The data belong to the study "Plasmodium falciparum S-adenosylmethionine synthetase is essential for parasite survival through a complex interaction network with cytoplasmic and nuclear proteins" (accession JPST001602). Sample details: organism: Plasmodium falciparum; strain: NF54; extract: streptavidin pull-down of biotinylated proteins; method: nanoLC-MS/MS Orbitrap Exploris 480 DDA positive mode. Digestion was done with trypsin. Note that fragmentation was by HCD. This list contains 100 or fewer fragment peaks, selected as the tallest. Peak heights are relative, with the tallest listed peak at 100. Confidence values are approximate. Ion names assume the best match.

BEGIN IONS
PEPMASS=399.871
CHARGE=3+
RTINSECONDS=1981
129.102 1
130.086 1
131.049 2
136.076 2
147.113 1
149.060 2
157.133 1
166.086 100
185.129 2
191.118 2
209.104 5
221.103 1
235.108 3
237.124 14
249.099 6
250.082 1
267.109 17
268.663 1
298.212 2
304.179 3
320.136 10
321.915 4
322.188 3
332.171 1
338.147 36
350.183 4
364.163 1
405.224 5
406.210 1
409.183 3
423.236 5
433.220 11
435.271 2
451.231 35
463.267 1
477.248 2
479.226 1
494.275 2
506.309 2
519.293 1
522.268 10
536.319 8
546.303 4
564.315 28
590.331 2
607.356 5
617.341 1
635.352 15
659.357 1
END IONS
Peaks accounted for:
268.663,y4++
405.224,y3-H2O
406.210,y3-NH3
423.236,y3
519.293,y9++
536.319,y4
Potential peptides:
#1 C(cam)LVSSDLFTR 90%
Modifications: carbamidomethylation on C1; Molecular formula: C51H84N14O17S; Cleavages seen: 3 of 9; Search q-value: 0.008; Observed mass: 1196.591 Da; Order not fixed by the main ion series: L2-D6, F8-R10